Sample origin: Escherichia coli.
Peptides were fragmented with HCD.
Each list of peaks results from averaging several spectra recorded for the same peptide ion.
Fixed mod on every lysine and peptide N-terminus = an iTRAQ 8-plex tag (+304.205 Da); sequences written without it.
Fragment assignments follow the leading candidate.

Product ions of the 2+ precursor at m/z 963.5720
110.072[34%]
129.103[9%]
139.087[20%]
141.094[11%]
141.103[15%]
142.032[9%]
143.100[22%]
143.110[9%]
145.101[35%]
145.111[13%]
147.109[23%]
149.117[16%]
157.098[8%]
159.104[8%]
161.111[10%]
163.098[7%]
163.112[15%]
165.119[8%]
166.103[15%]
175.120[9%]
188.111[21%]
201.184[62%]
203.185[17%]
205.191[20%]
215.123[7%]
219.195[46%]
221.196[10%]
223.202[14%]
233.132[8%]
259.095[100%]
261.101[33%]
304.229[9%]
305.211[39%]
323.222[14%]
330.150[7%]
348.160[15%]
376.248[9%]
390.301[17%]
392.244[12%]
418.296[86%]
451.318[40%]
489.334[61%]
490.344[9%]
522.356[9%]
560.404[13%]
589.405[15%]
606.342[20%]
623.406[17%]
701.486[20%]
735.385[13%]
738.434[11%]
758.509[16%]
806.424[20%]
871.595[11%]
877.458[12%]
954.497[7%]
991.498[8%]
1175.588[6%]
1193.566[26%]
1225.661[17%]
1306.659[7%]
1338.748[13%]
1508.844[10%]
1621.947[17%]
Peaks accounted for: 451.318 -> y1 +K, 522.356 -> y2 +A, 623.406 -> y3 +T, 738.434 -> y4 +D, 954.497 -> y6 +TD, 1225.661 -> y9 +GLT, 1338.748 -> y10 +I, 1508.844 -> y12 +AV, 418.296 -> b1 +I, 489.334 -> b2 +A, 701.486 -> b4 +VI, 758.509 -> b5 +G, 871.595 -> b6 +L, 390.301 -> a1, 560.404 -> a3, 305.211 -> tag ion, 490.344 -> b2 iso1
Putative peptide: IAVIGLTTDDTAK
Match confidence: 99%
Calculated monoisotopic mass: 1925.1295 Da
Cleavages seen: 11 of 12
Residues whose order the peaks leave open: T8-D9